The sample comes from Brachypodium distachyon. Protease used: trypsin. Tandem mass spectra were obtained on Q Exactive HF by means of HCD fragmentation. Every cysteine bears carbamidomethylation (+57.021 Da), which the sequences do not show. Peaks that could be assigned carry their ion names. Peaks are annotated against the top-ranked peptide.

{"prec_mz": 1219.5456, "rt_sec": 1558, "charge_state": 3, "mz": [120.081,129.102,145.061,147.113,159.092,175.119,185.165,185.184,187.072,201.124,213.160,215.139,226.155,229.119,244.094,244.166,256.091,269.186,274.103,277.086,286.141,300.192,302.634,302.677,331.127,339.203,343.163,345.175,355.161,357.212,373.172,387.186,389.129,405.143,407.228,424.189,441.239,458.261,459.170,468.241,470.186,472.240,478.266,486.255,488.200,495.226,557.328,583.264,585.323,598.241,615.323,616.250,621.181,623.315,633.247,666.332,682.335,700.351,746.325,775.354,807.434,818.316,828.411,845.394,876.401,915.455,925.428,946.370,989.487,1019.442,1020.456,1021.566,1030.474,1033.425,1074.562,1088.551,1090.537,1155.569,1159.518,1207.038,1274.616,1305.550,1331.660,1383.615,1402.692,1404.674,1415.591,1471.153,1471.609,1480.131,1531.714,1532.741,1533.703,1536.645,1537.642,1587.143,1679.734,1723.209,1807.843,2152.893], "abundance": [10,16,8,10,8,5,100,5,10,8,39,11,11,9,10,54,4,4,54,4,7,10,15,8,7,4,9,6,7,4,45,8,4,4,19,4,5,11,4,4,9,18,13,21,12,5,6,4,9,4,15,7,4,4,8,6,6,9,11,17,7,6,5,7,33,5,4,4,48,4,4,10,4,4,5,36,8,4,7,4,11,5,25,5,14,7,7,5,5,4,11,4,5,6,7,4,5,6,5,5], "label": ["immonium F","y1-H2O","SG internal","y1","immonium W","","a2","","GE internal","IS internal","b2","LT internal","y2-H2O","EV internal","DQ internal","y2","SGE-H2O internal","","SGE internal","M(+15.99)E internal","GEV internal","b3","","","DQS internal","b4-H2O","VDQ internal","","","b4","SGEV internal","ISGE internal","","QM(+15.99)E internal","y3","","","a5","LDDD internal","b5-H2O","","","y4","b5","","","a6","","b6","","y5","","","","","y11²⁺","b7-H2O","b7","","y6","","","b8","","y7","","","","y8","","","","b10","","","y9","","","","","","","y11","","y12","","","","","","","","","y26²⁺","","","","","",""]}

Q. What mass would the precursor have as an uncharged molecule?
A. M = (m/z − 1.00728) × 3 = 3655.615 Da.

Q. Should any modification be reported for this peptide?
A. Yes. On the peptide: oxidation on M19.

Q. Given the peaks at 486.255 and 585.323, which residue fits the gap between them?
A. The gap is 99.068, which matches valine (V), residue mass 99.068.

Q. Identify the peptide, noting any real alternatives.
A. VISGEVDQSDQSFLDDDQM(+15.99)EAGWVLTCHAYPK (secure)